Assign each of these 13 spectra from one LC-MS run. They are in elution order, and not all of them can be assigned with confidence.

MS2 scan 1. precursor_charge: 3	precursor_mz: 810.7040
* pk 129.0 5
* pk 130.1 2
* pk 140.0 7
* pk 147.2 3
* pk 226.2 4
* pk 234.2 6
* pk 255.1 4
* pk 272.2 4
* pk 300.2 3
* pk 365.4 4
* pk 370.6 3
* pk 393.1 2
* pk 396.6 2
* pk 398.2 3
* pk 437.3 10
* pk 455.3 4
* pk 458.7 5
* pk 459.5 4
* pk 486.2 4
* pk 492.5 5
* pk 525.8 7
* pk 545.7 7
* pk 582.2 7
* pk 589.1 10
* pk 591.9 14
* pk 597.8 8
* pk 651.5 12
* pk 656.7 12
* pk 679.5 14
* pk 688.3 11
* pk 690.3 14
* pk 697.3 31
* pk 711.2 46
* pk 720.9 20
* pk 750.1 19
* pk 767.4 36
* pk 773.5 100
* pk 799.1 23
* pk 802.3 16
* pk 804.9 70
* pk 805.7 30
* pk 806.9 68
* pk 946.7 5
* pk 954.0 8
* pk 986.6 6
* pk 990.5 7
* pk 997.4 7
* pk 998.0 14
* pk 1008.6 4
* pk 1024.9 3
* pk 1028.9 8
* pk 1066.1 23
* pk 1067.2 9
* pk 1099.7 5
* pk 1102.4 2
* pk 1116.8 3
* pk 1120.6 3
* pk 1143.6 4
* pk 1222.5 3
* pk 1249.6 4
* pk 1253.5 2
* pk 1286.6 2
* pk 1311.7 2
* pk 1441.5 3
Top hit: WLHSGRGDDASEEGQN(+0.98)GSSPKSK [95%]
Theoretical neutral mass: 2429.0844 Da
Residues whose order the peaks leave open: W1-L2, G5-D8, D9-S11, G14-N16, G17-S19, P20-K21
Peak assignments:
147.2  y1
234.2  y2
690.3  y7
990.5  y10
954.0  y19^2
997.4  y20^2
1066.1  y21^2
711.2  y21^3
300.2  b2
437.3  b3
455.3  b8^2
591.9  b11^2
1311.7  b12
656.7  b12^2
720.9  b13^2
986.6  b19^2
272.2  a2
804.9  p-H2O^3

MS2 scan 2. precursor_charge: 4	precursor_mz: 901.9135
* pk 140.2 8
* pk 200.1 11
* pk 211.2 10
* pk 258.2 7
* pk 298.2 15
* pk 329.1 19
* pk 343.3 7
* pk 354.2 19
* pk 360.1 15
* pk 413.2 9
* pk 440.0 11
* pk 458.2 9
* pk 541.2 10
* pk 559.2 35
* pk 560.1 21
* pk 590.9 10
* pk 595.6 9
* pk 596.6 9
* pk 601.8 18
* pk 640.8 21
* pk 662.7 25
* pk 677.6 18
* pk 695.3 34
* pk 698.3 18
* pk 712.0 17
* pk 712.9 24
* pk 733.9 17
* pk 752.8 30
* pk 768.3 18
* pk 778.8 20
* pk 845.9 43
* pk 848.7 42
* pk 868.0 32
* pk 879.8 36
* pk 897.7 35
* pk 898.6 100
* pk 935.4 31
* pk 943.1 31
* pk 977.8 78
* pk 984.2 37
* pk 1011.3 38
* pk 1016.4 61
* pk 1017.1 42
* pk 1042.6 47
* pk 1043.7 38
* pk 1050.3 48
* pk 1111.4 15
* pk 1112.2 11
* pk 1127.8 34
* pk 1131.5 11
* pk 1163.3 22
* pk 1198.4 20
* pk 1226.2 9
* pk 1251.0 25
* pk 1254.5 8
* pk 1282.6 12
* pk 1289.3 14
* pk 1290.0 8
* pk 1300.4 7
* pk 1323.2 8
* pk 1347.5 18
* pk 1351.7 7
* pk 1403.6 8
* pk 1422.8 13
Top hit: AQEETPQQPEAAAAVTT(+79.97)PVTPAGHSHPETNSNEK [30%] / AQEETPQQPEAAAAVTTPVT(+79.97)PAGHSHPETNSNEK [30%]
Positional isomers that this scan does not fully resolve.
Peak assignments (top candidate):
752.8  y14^2
1042.6  y19^2
695.3  y19^3
1127.8  y21^2
1163.3  y22^2
1198.4  y23^2
1347.5  y26^2
898.6  y26^3
984.2  y28^3
1016.4  y29^3
200.1  b2
329.1  b3
458.2  b4
559.2  b5
1351.7  b13
1422.8  b14
712.0  b14^2
258.2  y2-H2O
943.1  y18-H3PO4^2
541.2  b5-H2O
897.7  p-H2O^4

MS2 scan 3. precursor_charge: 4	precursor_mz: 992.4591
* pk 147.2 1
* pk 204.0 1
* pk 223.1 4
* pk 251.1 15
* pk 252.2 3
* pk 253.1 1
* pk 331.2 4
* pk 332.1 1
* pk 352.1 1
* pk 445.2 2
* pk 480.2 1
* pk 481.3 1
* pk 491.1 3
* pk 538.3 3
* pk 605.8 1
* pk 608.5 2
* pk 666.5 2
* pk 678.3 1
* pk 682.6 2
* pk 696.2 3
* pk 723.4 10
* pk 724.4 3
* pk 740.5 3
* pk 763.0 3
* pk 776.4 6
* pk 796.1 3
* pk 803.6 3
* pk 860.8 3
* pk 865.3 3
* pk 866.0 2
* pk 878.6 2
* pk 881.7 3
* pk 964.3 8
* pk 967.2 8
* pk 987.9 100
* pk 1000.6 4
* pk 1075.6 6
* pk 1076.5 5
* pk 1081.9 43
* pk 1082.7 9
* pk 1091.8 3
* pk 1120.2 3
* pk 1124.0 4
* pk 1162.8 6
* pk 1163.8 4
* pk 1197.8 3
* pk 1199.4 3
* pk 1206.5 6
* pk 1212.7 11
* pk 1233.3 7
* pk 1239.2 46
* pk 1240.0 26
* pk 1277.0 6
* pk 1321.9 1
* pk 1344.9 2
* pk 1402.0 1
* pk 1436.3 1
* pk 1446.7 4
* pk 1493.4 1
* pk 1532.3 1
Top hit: HLTQQDTRPAEQSLDMDDKDYSEADGLSERTTPSK at M+2 [90%]
Theoretical neutral mass: 3963.8028 Da
Residues whose order the peaks leave open: T3-Q4, Q5-D6, T7-E11, Q12-L14, D15-K19, D20-D25, G26-T32, P33-K35
Peak assignments:
331.2  y3
1075.6  y10
538.3  y10^2
878.6  y16^2
1344.9  y24^2
1081.9  y29^3
1239.2  y33^3
1277.0  y34^3
251.1  b2
480.2  b4
723.4  b6
803.6  b14^2
964.3  b25^3
223.1  a2
987.9  p-H2O^4
724.4  b6 iso1
1076.5  y10 iso1

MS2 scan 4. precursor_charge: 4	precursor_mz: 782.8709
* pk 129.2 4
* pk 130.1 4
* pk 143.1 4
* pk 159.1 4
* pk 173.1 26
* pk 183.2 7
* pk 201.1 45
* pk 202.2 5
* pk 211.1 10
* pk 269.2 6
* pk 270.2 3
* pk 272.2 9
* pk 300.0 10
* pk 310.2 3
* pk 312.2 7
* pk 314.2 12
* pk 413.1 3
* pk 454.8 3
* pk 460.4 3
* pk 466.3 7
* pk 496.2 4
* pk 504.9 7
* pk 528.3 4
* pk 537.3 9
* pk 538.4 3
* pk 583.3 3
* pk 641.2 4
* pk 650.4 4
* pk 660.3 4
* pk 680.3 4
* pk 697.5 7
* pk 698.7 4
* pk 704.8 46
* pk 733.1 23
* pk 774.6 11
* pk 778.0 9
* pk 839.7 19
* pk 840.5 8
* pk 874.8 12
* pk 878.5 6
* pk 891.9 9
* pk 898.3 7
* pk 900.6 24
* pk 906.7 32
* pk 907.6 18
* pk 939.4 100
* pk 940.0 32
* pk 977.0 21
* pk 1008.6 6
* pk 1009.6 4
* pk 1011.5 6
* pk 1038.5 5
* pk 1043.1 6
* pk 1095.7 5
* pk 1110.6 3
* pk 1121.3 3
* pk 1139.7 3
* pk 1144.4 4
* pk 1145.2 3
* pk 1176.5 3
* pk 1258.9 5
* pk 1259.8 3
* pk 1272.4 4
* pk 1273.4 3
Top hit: no confident match

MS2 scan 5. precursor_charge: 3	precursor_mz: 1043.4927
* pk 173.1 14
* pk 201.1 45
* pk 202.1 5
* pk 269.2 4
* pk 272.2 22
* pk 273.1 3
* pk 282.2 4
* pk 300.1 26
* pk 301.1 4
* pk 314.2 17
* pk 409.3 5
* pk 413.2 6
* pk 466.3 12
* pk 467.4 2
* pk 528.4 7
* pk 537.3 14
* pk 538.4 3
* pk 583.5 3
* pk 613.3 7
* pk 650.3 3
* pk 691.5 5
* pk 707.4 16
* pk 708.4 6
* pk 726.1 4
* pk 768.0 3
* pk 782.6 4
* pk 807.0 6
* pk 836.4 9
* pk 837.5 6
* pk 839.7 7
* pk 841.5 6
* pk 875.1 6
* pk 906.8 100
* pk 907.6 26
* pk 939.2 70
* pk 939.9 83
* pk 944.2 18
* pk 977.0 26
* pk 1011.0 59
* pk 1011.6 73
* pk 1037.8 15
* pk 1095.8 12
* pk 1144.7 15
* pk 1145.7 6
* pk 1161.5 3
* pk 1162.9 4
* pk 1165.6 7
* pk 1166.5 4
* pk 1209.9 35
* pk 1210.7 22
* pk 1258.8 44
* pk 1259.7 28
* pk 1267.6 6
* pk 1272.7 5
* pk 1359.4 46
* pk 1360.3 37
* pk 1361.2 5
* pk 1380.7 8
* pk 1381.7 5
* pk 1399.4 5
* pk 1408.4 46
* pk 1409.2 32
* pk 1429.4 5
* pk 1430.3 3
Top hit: SLLPSDPMPSKNISLS(+79.97)SEEEAEGLAGHPR [75%] / SLLPSDPMPSKNIS(+79.97)LSSEEEAEGLAGHPR [15%] / SLLPSDPMPSKNISLSS(+79.97)EEEAEGLAGHPR [10%]
Positional isomers that this scan does not fully resolve.
Peak assignments (top candidate):
272.2  y2
409.3  y3
466.3  y4
537.3  y5
269.2  y5^2
650.3  y6
707.4  y7
836.4  y8
1165.6  y11
1144.7  y21^2
1258.8  y23^2
1408.4  y26^2
939.2  y26^3
977.0  y27^3
201.1  b2
314.2  b3
613.3  b6
841.5  b8
1380.7  b13
944.2  y27-H3PO4^3
1162.9  b22-H3PO4^2
173.1  a2
906.8  y25^3 or y26-H3PO4^3
1095.8  y21-H3PO4^2 or y20^2
1209.9  y22^2 or y23-H3PO4^2
1359.4  y26-H3PO4^2 or y25^2
1011.0  p-H3PO4^3
1037.8  p-H2O^3
467.4  y4 iso1
538.4  y5 iso1
708.4  y7 iso1
1166.5  y11 iso1

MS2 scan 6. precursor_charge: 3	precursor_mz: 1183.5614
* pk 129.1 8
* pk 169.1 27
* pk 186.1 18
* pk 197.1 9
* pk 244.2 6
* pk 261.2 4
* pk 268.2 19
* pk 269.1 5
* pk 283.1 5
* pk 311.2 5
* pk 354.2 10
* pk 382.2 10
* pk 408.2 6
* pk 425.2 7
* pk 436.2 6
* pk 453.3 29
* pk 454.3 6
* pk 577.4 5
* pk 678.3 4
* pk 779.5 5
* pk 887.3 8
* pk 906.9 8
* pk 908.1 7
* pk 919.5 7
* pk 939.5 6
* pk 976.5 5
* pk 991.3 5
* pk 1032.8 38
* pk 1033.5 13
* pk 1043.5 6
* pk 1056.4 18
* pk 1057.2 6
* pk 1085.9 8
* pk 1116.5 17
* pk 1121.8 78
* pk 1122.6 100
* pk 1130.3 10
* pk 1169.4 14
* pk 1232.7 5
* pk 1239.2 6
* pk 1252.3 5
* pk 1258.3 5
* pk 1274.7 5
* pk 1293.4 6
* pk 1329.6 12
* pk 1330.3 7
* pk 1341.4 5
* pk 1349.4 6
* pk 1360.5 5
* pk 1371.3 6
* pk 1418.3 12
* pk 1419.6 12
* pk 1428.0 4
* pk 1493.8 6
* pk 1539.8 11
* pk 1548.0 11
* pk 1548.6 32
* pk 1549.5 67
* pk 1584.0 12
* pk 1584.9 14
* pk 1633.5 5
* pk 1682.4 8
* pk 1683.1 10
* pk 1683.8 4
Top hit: GQPVAPYNTTQFLMDDHDQEEPDLKTGLYPK at M+1 [85%]
Theoretical neutral mass: 3546.6613 Da
Residues whose order the peaks leave open: G1-Q2, P6-Y7, N8-F12, L13-D23, L24-K25, G27-Y29, P30-K31
Peak assignments:
244.2  y2
577.4  y5
678.3  y6
919.5  y8
1122.6  y19^2
1418.3  y24^2
1548.0  y26^2
1032.8  y26^3
1584.0  y27^2
1056.4  y27^3
1633.5  y28^2
1121.8  y29^3
186.1  b2
283.1  b3
382.2  b4
453.3  b5
129.1  y1-H2O
169.1  b2-NH3
436.2  b5-NH3
354.2  a4
425.2  a5
454.3  b5 iso1

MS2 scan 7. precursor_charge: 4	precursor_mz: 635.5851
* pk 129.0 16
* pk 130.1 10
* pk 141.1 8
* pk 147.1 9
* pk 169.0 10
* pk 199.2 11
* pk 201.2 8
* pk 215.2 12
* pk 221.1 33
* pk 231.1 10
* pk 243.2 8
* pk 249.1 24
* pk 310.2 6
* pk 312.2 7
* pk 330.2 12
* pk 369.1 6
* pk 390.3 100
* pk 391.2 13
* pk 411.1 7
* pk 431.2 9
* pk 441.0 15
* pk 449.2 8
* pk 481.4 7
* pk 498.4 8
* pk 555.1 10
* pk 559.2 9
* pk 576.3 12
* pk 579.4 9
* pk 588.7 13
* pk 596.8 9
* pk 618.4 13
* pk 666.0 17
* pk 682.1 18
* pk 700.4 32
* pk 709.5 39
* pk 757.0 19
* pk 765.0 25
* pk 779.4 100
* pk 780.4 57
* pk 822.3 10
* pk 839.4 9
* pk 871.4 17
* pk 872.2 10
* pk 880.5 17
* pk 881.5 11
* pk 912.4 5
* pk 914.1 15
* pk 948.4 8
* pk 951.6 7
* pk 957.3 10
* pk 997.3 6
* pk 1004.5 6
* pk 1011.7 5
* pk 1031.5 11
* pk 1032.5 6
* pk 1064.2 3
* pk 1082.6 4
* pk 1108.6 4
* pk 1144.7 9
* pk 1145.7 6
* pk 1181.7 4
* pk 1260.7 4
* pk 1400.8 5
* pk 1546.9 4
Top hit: FTVTEKPEVIDASELTPAVTTYK [99%]
Theoretical neutral mass: 2538.3105 Da
Residues whose order the peaks leave open: F1-T2, V3-T4, E5-V9, D11-A12, P17-T20
Peak assignments:
147.1  y1
310.2  y2
411.1  y3
779.4  y7
390.3  y7^2
880.5  y8
441.0  y8^2
249.1  b2
449.2  b4
1031.5  b9
1144.7  b10
666.0  b12^2
709.5  b13^2
1546.9  b14
129.0  y1-H2O
231.1  b2-H2O
330.2  b3-H2O
431.2  b4-H2O
1400.8  b13-NH3
700.4  b13-H2O^2
765.0  b14-H2O^2
221.1  a2
596.8  y11-NH3^2 or y11-H2O^2
780.4  y7 iso1
881.5  y8 iso1
1032.5  b9 iso1
1145.7  b10 iso1

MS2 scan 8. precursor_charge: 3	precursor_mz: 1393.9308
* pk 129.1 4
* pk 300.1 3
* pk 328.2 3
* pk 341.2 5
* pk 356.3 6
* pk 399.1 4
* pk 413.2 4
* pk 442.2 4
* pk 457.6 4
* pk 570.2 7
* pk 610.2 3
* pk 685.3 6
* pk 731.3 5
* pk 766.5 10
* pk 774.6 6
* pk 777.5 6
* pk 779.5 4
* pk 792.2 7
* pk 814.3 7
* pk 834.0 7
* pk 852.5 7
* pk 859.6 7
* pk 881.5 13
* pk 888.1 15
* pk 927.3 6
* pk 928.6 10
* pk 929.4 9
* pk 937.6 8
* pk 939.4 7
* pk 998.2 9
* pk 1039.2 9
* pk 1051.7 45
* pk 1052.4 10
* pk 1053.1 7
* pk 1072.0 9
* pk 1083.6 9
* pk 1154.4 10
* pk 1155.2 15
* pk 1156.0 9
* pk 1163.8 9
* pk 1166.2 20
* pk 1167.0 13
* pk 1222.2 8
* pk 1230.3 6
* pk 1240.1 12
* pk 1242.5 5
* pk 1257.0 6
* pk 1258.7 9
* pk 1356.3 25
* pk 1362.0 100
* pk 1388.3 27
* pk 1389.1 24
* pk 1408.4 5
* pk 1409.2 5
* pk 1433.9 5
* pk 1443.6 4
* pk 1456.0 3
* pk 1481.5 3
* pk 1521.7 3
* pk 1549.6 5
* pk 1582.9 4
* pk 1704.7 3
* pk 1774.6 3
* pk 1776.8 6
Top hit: VGAKGPQQDSDS(+79.97)DDGEALGGNPMVAGFQDDVDIEDQTHGK [75%] / VGAKGPQQDS(+79.97)DSDDGEALGGNPMVAGFQDDVDIEDQTHGK [15%]
Positional isomers that this scan does not fully resolve.
Peak assignments (top candidate):
341.2  y3
442.2  y4
570.2  y5
685.3  y6
814.3  y7
852.5  y15^2
888.1  y16^2
937.6  y17^2
1051.7  y19^2
777.5  y22^3
1222.2  y23^2
1408.4  y27^2
939.4  y27^3
356.3  b4
413.2  b5
766.5  b8
881.5  b9
1083.6  b11
834.0  b16^2
1154.4  b23^2
1230.3  b25-H2O^2
1258.7  b26-H2O^2
1356.3  b28-H3PO4^2
328.2  a4
1039.2  y30-H3PO4^3 or b22-H3PO4^2
1388.3  p-H2O^3

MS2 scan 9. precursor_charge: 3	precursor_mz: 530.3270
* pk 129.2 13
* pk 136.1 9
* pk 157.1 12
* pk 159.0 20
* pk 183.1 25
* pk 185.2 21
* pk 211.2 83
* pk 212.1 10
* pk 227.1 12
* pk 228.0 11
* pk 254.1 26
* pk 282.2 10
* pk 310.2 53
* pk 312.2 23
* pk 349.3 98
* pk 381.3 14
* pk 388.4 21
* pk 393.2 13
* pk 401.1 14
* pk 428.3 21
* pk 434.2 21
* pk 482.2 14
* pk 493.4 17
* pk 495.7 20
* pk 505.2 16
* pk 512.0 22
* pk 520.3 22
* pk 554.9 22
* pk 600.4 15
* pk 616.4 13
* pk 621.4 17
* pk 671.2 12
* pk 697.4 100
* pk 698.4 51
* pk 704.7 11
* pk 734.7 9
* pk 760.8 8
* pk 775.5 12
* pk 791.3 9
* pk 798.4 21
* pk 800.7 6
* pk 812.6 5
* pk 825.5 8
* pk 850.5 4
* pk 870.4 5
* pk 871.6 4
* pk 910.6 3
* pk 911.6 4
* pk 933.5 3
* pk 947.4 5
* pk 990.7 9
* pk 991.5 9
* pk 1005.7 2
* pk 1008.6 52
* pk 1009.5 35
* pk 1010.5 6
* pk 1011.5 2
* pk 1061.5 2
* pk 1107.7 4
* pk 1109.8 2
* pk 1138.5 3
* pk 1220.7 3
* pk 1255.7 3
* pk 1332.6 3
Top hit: ASIPLVPLTPATPIAK [99%]
Theoretical neutral mass: 1587.9600 Da
Residues whose order the peaks leave open: A1-S2, I3-P4, A11-T12, P13-K16
Peak assignments:
428.3  y4
600.4  y6
697.4  y7
349.3  y7^2
798.4  y8
911.6  y9
1008.6  y10
505.2  y10^2
1107.7  y11
1220.7  y12
159.0  b2
185.2  b4^2
482.2  b5
254.1  b3-H2O
495.7  b10^2 or y10-H2O^2
698.4  y7 iso1
1009.5  y10 iso1

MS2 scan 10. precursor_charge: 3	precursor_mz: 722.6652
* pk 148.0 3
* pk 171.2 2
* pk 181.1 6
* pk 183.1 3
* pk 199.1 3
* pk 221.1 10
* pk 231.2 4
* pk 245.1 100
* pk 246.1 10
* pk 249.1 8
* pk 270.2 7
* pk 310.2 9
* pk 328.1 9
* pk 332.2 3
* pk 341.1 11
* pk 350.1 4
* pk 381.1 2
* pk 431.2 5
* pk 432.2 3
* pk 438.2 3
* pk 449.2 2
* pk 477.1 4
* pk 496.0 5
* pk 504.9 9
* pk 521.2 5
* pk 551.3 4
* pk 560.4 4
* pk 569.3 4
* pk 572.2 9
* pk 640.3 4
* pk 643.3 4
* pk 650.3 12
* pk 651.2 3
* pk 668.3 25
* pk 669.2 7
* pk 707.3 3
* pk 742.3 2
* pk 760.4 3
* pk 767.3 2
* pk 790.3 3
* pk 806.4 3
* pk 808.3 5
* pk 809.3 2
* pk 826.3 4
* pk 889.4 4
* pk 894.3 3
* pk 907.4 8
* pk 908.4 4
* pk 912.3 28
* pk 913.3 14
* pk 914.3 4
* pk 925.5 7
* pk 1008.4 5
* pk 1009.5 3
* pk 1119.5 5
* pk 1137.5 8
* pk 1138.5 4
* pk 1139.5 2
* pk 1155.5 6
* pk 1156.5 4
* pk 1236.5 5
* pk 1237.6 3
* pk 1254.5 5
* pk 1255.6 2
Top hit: TFTVTEM(+15.99)VTEVPGDAPTEPE [99%]
Theoretical neutral mass: 2164.9722 Da
Residues whose order the peaks leave open: T1-F2, T5-M7, T9-E10, P12-D14, P16-E18
Peak assignments:
148.0  y1
245.1  y2
572.2  y5
643.3  y6
912.3  y9
249.1  b2
350.1  b3
449.2  b4
826.3  b7
925.5  b8
1155.5  b10
1254.5  b11
231.2  b2-H2O
332.2  b3-H2O
431.2  b4-H2O
808.3  b7-H2O
907.4  b8-H2O
1008.4  b9-H2O
1137.5  b10-H2O
569.3  b10-H2O^2
221.1  a2
809.3  b7-H2O iso1
908.4  b8-H2O iso1
913.3  y9 iso1
1009.5  b9-H2O iso1
1138.5  b10-H2O iso1
1156.5  b10 iso1
1255.6  b11 iso1

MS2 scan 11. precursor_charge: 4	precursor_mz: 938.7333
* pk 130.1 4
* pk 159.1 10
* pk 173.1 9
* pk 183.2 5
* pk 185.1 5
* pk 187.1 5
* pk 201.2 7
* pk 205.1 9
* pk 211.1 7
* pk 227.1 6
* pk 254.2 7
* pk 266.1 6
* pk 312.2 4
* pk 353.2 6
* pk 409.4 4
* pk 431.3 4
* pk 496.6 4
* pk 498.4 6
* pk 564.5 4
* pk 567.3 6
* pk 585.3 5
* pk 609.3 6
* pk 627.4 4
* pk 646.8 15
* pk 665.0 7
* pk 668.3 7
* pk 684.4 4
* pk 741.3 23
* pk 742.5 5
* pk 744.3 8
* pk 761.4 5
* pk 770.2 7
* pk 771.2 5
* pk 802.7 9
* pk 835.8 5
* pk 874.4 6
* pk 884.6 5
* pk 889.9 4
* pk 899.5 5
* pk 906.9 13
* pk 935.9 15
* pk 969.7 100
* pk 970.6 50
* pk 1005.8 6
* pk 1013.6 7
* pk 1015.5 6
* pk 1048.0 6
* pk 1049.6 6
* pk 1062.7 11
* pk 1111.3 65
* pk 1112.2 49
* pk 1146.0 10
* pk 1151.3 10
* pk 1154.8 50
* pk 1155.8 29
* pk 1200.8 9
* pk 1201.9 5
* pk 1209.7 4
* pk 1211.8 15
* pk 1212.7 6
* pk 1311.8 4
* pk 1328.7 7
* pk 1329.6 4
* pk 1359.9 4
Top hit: SLPESLMWSPSLISPSVPSTESTPSPKPGAAEAPSVK at M+3 [90%]
Theoretical neutral mass: 3747.8917 Da
Residues whose order the peaks leave open: S1-L2, E4-L6, M7-W8, P10-L12, S16-V17, P18-K37
Peak assignments:
969.7  y20^2
646.8  y20^3
1062.7  y22^2
1111.3  y23^2
741.3  y23^3
1154.8  y24^2
1359.9  y28^2
935.9  y29^3
1151.3  y34^3
201.2  b2
627.4  b6
1328.7  b12
130.1  y1-NH3
684.4  y7-NH3
183.2  b2-H2O
609.3  b6-H2O
173.1  a2
906.9  y28^3 or b17^2
159.1  imm(W)
1329.6  b12 iso1

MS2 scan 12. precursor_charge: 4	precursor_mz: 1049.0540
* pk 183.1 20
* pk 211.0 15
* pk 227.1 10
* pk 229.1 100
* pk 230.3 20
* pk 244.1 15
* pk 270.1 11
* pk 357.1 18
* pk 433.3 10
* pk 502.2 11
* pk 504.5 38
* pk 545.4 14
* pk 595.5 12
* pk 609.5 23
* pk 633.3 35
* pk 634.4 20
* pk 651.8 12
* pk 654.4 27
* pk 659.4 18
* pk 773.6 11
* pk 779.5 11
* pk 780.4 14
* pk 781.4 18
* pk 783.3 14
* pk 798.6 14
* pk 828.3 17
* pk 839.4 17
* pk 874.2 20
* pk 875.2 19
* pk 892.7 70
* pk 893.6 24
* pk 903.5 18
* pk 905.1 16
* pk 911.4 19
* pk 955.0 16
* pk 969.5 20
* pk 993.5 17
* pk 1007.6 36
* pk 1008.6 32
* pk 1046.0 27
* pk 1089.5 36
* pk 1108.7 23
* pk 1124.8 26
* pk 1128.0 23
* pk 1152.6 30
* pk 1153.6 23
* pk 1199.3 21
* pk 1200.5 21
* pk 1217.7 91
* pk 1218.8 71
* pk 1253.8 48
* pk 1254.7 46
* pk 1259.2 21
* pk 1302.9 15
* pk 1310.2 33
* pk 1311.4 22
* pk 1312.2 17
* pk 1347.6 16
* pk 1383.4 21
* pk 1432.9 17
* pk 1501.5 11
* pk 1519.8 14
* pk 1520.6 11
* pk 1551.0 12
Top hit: NAQHVEVESIPLPDM(+15.99)PHAPSNILIQDIPLPGAQ(+0.98)PPSILK [35%] / NAQHVEVESIPLPDM(+15.99)PHAPSNILIQ(+0.98)DIPLPGAQPPSILK [10%] / NAQHVEVESIPLPDM(+15.99)PHAPSN(+0.98)ILIQDIPLPGAQPPSILK [10%] / N(+0.98)AQHVEVESIPLPDM(+15.99)PHAPSNILIQDIPLPGAQPPSILK [5%]
Positional isomers that this scan does not fully resolve.
Peak assignments (top candidate):
654.4  y6
783.3  y7
911.4  y9
1259.2  y24^2
659.4  b12^2
798.6  b22^3
1253.8  b23^2
1310.2  b24^2
874.2  b24^3
955.0  b26^3
433.3  b4-H2O
1089.5  b10-H2O

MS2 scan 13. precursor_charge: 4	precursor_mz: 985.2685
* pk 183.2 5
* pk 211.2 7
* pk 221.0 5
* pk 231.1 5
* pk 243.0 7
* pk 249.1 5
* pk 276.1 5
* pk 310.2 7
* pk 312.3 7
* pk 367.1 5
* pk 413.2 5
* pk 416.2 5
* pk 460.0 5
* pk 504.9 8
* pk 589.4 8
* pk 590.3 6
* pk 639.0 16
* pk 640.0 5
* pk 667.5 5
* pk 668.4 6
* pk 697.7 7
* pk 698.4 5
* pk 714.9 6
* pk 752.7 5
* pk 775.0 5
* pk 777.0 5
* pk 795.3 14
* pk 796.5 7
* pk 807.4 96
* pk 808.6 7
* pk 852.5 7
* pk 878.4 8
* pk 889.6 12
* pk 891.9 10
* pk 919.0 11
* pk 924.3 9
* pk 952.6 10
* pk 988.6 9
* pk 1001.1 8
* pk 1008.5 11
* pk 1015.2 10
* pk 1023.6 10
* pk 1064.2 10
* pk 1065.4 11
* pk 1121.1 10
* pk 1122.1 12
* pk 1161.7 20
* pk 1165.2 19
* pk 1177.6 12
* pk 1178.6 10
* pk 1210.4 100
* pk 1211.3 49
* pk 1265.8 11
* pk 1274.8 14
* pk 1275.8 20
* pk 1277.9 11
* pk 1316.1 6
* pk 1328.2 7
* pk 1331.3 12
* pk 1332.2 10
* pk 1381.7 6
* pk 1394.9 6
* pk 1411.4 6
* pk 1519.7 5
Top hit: AFGLSEASETALVLEPPVVSMEVQESHVLETLKPATK at M+1 [75%]
Peak assignments:
416.2  y4
1161.7  y21^2
1210.4  y22^2
807.4  y22^3
1274.8  y23^2
1331.3  y24^2
276.1  b3
1064.2  b11
1065.4  b21^2
1177.6  b12 or y33-H2O^3

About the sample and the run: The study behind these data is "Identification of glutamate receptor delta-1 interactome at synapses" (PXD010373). Sample organism: Mus musculus. The study maps proteins that bind the glutamate receptor delta-1 (GluD1) at developing synapses, to explain how it organises inhibitory synapses. GluD1 was immunoprecipitated from synaptic membrane fractions of postnatal day 15 mouse brains in three independent replicates, each compared with a control pull-down using total rabbit IgG. Sample conditions: strain: Swiss; material: brain synaptic membrane fraction; time: postnatal day 15; extract: immunoprecipitation, on-bead tryptic digest. Proteolysis: trypsin. Measured on Orbitrap Fusion Lumos (HCD). Fragment tolerance: 0.5 m/z.